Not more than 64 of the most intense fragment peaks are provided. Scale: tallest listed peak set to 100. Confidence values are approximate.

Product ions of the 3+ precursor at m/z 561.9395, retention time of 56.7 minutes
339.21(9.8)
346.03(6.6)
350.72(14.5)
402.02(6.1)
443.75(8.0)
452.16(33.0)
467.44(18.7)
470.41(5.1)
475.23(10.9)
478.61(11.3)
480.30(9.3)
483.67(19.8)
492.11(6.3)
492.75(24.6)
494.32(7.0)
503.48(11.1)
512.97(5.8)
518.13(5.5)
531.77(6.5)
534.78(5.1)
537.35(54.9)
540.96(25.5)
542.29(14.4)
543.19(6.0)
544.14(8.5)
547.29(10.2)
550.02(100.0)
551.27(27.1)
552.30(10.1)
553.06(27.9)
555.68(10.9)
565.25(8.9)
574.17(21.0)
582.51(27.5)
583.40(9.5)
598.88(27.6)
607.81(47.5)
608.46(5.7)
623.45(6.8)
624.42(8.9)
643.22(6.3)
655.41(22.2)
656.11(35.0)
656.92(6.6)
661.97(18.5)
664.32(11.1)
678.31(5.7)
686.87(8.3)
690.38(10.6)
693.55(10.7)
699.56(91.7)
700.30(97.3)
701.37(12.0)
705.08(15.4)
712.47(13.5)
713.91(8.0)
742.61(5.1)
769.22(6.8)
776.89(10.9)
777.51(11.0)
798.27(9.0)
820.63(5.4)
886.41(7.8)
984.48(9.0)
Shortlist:
1) EQVIINTWYGGEM[Oxidation]K | 99%
Modifications: oxidation on M13 | Share of listed intensity explained: 34% | Bonds covered: 8 of 13 | Order not fixed by the main ion series: E1-Q2, I5-N6, G11-K14
Ions assigned:
ion	m/z
y4	480.30
y5	537.35
y6	700.30
y6^2+	350.72
y7	886.41
y7^2+	443.75
y8^2+	494.32
y10^2+	607.81
y11^2+	664.32
y12^2+	713.91
b4	470.41
b7	798.27
b8	984.48
b8^2+	492.75
b3-18	339.21
b4-18	452.16
b5-18 or b9-18^2+	565.25
y6 M+1	701.37

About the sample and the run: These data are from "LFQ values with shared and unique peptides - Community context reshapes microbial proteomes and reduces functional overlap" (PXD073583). The peptides result from digestion with trypsin. Fragmentation technique: CID. Fragment masses are of low resolution, good to about 0.5 m/z.